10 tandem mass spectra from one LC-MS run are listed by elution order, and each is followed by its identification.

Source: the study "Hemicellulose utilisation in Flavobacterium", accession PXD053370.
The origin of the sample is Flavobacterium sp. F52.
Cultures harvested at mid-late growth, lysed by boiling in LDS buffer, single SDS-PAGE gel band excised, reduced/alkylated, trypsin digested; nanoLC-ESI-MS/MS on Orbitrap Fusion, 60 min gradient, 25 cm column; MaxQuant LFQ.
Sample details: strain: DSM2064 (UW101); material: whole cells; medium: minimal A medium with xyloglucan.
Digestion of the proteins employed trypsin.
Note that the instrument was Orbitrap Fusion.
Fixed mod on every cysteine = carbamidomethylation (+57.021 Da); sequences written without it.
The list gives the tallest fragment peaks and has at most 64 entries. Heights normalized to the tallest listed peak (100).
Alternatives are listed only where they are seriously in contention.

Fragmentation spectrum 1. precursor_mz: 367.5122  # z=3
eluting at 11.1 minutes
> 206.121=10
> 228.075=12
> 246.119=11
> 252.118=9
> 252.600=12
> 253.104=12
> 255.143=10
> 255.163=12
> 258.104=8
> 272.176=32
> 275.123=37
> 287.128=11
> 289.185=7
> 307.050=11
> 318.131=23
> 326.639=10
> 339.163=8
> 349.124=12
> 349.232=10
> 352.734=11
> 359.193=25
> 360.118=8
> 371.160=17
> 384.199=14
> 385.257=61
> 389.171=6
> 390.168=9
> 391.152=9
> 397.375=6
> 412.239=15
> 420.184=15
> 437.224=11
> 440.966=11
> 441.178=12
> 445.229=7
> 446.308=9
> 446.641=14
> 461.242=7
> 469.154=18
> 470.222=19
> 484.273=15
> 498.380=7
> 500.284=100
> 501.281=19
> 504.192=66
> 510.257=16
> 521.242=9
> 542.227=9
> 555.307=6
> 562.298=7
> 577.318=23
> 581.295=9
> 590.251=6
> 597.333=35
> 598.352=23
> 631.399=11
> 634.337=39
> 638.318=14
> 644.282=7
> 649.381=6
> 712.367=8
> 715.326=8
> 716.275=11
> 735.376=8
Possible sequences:
#1 HHNDPDLPR, probability 0.99
Modified residues: none
Assignments: 252.600 = b4^2 | 255.143 = y2-17 | 272.176 = y2 | 275.123 = b2 | 371.160 = b3-18 | 385.257 = y3 | 389.171 = b3 | 500.284 = y4 | 504.192 = b4 | 597.333 = y5 | 712.367 = y6 | 716.275 = b6

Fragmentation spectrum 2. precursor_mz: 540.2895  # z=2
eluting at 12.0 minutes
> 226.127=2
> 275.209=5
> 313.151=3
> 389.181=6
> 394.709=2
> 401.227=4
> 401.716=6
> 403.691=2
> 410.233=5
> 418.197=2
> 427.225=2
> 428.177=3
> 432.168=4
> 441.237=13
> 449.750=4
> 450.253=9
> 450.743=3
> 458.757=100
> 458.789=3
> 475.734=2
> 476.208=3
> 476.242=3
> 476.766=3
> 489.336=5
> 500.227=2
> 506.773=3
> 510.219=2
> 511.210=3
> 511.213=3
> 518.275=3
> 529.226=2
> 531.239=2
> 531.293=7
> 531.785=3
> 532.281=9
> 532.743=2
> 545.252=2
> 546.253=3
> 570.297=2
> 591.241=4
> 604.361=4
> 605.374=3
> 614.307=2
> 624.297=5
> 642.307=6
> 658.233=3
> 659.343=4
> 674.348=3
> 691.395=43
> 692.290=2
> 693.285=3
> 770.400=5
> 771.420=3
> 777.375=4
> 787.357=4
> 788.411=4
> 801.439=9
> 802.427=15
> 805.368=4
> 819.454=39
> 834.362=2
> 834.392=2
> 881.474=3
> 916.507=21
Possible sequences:
#1 YPQSDTLKK, probability 0.99
Modified residues: none
Assignments: 275.209 = y2 | 313.151 = int(PQS) | 389.181 = b3 | 401.227 = y7-18^2 | 401.716 = y7-17^2 | 410.233 = y7^2 | 428.177 = int(PQSD) | 432.168 = int(QSDT) | 449.750 = y8-18^2 | 450.253 = y8-17^2 | 458.757 = y8^2 | 476.208 = b4 | 489.336 = y4 | 529.226 = int(PQSDT) | 531.293 = precursor-18^2 | 531.785 = precursor-17^2 | 591.241 = b5 | 604.361 = y5 | 642.307 = int(PQSDTL) | 691.395 = y6 | 692.290 = b6 | 777.375 = a7 | 787.357 = b7-18 | 801.439 = y7-18 | 802.427 = y7-17 | 805.368 = b7 | 819.454 = y7 | 916.507 = y8

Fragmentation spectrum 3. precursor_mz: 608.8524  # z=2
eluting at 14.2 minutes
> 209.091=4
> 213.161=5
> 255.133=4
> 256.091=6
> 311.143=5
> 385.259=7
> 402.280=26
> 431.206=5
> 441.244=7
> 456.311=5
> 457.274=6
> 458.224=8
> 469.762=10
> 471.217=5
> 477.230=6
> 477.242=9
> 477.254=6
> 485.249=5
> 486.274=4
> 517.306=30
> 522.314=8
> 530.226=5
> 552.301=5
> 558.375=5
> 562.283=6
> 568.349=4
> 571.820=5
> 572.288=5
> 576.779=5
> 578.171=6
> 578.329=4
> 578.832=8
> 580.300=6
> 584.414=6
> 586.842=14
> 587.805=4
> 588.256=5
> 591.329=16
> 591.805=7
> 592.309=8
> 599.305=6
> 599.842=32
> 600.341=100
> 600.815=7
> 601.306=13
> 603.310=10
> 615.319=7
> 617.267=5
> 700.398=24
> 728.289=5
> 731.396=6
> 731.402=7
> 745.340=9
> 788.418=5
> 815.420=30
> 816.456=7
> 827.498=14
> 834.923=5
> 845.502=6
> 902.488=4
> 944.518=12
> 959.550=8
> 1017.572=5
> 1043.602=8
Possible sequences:
#1 RTTLIDDKVR, probability 0.90
Modified residues: none
Assignments: 385.259 = y3-17 | 402.280 = y3 | 458.224 = int(DDKV) | 517.306 = y4 | 568.349 = b5-17 | 599.842 = precursor-18^2 | 600.341 = precursor-17^2 | 700.398 = b6 | 815.420 = b7 | 959.550 = y8

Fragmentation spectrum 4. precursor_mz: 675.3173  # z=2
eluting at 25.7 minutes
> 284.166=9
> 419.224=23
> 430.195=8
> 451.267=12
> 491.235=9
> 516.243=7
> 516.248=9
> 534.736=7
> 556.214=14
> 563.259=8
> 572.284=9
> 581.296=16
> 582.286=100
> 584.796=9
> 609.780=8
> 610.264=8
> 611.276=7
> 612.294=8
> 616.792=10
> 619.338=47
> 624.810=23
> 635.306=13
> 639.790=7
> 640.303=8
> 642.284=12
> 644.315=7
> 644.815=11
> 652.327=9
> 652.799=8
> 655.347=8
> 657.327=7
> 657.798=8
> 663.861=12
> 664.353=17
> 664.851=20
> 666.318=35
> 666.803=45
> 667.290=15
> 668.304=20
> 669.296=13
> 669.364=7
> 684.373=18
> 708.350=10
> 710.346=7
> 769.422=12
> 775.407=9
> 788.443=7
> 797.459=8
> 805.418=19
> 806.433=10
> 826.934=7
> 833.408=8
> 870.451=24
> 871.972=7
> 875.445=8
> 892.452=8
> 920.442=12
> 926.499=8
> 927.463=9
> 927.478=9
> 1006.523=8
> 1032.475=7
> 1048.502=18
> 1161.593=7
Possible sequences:
#1 LDDNSWSISNAK, probability 0.90
Modified residues: none
Assignments: 419.224 = y4 | 609.780 = y11-18^2 | 610.264 = y11-17^2 | 619.338 = y6 | 666.318 = precursor-18^2 | 666.803 = precursor-17^2 | 805.418 = y7 | 892.452 = y8

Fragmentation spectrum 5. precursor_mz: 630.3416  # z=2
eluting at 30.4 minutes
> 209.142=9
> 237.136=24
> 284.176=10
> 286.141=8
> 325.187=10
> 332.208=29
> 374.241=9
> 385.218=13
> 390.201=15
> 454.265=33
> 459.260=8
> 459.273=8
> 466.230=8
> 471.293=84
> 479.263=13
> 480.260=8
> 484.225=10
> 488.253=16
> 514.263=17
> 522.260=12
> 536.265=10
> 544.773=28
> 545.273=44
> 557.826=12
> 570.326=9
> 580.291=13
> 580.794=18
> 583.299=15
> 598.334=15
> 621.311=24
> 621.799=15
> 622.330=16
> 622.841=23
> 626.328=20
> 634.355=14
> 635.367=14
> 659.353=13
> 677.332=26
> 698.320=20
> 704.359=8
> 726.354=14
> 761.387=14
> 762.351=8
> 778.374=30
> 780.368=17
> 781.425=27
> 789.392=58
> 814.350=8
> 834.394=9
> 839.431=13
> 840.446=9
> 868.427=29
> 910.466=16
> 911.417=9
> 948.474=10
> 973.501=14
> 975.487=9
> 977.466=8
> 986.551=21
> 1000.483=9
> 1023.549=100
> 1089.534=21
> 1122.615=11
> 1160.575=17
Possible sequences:
#1 HVLEFYPNLK, probability 0.99
Modified residues: none
Assignments: 209.142 = a2 | 237.136 = b2 | 325.187 = int(PNL) | 332.208 = b3-18 | 374.241 = y3 | 390.201 = int(LEF) | 454.265 = y4-17 | 471.293 = y4 | 479.263 = b4 | 488.253 = int(YPNL) | 598.334 = a5 | 626.328 = b5 | 634.355 = y5 | 781.425 = y6 | 789.392 = b6 | 868.427 = b7-18 | 910.466 = y7 | 1000.483 = b8 | 1023.549 = y8 | 1122.615 = y9

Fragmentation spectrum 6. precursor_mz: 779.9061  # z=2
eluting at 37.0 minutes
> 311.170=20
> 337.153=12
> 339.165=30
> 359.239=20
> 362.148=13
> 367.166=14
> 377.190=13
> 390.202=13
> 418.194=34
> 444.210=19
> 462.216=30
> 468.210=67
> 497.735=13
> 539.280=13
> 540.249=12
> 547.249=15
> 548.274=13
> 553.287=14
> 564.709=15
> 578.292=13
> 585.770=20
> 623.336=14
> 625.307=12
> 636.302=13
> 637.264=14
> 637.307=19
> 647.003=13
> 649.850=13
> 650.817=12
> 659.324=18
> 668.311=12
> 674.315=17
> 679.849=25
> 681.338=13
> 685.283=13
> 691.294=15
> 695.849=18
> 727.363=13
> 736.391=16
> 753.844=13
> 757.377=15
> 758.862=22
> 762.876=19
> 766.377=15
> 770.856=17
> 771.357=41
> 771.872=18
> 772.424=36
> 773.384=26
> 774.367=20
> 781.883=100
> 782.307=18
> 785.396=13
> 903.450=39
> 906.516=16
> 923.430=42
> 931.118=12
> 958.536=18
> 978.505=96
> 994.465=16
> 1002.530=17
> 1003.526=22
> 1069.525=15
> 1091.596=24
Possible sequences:
#1 SINELVHITFEEK, probability 0.90
Modified residues: none
Assignments: 444.210 = b4 | 539.280 = b5-18 | 679.849 = y11^2 | 736.391 = y12^2 | 903.450 = y7 | 906.516 = b8 | 1002.530 = y8

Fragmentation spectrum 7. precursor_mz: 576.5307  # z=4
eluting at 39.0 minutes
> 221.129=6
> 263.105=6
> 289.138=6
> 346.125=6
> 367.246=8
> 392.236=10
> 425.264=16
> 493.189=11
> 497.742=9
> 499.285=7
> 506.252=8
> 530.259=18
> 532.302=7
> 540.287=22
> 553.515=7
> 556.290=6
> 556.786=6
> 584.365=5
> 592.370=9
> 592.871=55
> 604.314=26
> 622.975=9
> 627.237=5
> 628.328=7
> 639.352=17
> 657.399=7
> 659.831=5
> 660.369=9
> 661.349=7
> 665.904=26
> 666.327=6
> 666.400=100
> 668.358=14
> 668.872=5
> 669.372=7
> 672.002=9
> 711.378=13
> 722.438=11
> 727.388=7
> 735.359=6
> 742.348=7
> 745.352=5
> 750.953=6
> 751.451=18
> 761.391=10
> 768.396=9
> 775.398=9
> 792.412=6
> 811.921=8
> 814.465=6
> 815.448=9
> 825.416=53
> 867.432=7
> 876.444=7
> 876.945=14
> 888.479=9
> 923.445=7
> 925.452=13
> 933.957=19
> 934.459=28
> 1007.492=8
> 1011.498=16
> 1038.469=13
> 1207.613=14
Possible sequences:
#1 TSTFDETWKPVWGEVDHIR, probability 0.99
Modified residues: none
Assignments: 346.125 = int(DET) | 425.264 = y3 | 493.189 = int(TFDE) | 497.742 = y8-17^2 | 506.252 = y8^2 | 540.287 = y4 | 604.314 = y10^2 | 622.975 = y15^3 | 639.352 = y5 | 668.358 = y11^2 | 672.002 = y16^3 | 761.391 = y12^2 | 768.396 = y6 | 811.921 = y13^2 | 825.416 = y7 | 867.432 = y14-18^2 | 876.444 = y14^2 | 876.945 = y14^2 isotope | 925.452 = y15-17^2 | 933.957 = y15^2 | 934.459 = y15^2 isotope | 1007.492 = y16^2 | 1011.498 = y8 | 1207.613 = y10

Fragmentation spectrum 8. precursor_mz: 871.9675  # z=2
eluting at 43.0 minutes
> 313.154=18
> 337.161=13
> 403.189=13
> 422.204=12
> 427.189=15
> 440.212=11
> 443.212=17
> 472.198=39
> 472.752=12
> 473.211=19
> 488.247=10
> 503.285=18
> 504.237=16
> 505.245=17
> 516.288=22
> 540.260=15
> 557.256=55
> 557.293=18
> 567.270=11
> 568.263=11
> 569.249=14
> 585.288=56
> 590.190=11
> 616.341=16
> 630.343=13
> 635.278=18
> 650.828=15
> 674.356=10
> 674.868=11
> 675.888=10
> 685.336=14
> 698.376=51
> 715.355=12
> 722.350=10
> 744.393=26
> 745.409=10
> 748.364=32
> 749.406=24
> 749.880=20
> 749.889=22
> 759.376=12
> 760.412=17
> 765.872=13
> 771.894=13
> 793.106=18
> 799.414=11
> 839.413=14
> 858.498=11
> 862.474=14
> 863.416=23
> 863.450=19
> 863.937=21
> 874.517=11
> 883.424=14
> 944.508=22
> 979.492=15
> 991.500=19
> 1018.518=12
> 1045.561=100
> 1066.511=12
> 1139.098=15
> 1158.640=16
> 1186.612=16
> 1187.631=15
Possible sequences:
#1 LDENLITSLDLLNNR, probability 0.90
Modified residues: none
Assignments: 472.198 = b4 | 472.752 = y8^2 | 516.288 = y4 | 557.293 = a5 | 567.270 = b5-18 | 568.263 = b5-17 | 585.288 = b5 | 698.376 = b6 | 744.393 = y6 | 749.406 = y13-17^2 | 799.414 = b7 | 863.450 = precursor-17^2 | 944.508 = y8 | 1045.561 = y9 | 1158.640 = y10
Probable co-eluting peptide: EALENPVELLMNGDAK (2+, m/z 871.93): 443.212 = b4 | 504.237 = y5 | 557.256 = b5 | 635.278 = y6 | 748.364 = y7 | 1186.612 = y11

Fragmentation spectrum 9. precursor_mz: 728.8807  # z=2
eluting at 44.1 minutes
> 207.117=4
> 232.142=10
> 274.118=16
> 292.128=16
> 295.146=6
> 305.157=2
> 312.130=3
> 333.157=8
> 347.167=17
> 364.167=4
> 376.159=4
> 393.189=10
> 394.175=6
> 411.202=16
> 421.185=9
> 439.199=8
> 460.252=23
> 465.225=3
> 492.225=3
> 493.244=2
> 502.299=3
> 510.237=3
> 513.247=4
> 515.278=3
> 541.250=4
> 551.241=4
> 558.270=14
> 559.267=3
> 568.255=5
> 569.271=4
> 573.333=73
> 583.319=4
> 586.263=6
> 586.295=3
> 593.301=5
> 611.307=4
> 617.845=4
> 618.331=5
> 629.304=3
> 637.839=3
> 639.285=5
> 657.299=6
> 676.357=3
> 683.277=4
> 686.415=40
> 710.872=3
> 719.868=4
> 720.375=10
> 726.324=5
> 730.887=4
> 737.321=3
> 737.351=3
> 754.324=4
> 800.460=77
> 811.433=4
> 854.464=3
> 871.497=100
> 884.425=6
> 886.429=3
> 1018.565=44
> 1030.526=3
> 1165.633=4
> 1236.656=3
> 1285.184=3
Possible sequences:
#1 FGSFFANILIDGR, probability 0.99
Modified residues: none
Assignments: 232.142 = y2 | 274.118 = b3-18 | 292.128 = b3 | 295.146 = int(FF) | 333.157 = int(FAN) | 347.167 = y3 | 411.202 = a4 | 421.185 = b4-18 | 439.199 = b4 | 460.252 = y4 | 558.270 = a5 | 568.255 = b5-18 | 573.333 = y5 | 583.319 = y10^2 | 586.263 = b5 | 618.331 = y11-17^2 | 629.304 = a6 | 639.285 = b6-18 | 657.299 = b6 | 686.415 = y6 | 719.868 = precursor-18^2 | 720.375 = precursor-17^2 | 754.324 = b7-17 | 800.460 = y7 | 854.464 = y8-17 | 871.497 = y8 | 884.425 = b8 | 1018.565 = y9 | 1165.633 = y10

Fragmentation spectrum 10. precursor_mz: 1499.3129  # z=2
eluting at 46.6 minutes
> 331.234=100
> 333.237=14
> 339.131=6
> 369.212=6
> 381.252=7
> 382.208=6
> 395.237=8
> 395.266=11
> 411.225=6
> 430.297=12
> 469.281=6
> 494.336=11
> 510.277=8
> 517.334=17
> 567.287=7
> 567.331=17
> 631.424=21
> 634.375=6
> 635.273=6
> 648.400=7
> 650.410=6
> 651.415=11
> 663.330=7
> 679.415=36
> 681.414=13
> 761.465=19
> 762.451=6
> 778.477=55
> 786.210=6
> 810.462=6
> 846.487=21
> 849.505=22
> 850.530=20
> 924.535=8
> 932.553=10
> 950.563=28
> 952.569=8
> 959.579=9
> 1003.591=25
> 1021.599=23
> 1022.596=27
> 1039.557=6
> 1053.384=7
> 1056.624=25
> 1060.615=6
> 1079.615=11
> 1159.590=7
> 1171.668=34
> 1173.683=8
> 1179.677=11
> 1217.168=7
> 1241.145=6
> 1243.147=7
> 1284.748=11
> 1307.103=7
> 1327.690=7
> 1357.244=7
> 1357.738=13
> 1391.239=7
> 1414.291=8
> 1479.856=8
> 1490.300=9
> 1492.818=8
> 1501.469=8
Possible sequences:
#1 GNIPIAIVATAGTTDFGNIDPLSEISVLAK, probability 0.99
Modified residues: none
Assignments: 331.234 = y3 | 382.208 = b4 | 395.266 = int(IPIA) | 430.297 = y4 | 494.336 = int(PIAIV) | 517.334 = y5 | 651.415 = a7 | 679.415 = b7 | 761.465 = b8-17 | 778.477 = b8 | 846.487 = y8 | 849.505 = b9 | 932.553 = b10-18 | 950.563 = b10 | 959.579 = y9 | 1003.591 = b11-18 | 1021.599 = b11 | 1022.596 = b11 isotope | 1056.624 = y10 | 1060.615 = b12-18 | 1171.668 = y11 | 1179.677 = b13 | 1243.147 = y25-18^2 | 1284.748 = y12 | 1357.244 = y27^2 | 1357.738 = y27^2 isotope | 1490.300 = precursor-18^2